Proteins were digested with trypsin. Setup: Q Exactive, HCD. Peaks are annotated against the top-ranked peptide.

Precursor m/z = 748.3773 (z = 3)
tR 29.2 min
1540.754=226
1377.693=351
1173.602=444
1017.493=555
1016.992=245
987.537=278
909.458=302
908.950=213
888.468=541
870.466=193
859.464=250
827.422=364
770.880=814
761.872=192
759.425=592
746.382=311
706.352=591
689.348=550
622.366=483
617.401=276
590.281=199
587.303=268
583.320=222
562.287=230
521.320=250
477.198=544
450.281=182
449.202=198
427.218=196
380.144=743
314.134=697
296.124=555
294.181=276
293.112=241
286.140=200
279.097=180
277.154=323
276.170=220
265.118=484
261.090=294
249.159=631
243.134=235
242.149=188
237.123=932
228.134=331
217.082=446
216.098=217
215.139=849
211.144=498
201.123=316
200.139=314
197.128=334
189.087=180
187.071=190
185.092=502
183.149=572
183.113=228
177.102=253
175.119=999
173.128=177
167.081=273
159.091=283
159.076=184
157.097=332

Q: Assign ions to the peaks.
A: 175.119 -> y1; 183.149 -> a2; 211.144 -> b2; 286.140 -> int. GEV; 296.124 -> int. PSE-H2O; 314.134 -> int. PSE; 380.144 -> int. SEY; 427.218 -> b4; 450.281 -> y3; 477.198 -> int. PSEY; 521.320 -> y4; 562.287 -> a5; 587.303 -> y10++; 590.281 -> b5; 622.366 -> y5; 689.348 -> y12++; 759.425 -> y6; 761.872 -> y13-H2O++; 770.880 -> y13++; 827.422 -> y14++; 870.466 -> y7-H2O; 888.468 -> y7; 908.950 -> y15++; 909.458 -> y15++ isotope; 987.537 -> y8; 1016.992 -> y17++; 1017.493 -> y17++ isotope; 1173.602 -> y10; 1377.693 -> y12; 1540.754 -> y13

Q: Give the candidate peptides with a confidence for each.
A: LPSEYIYGFGEVEHTAFKR, probability 99%

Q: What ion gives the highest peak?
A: The peak at m/z 175.119 is the ion y1, which here means the last residue (R), charge 1+.

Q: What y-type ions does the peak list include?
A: y1, y3, y4, y5, y6, y7, y8, y10, y12, y13, y14, y15 and y17.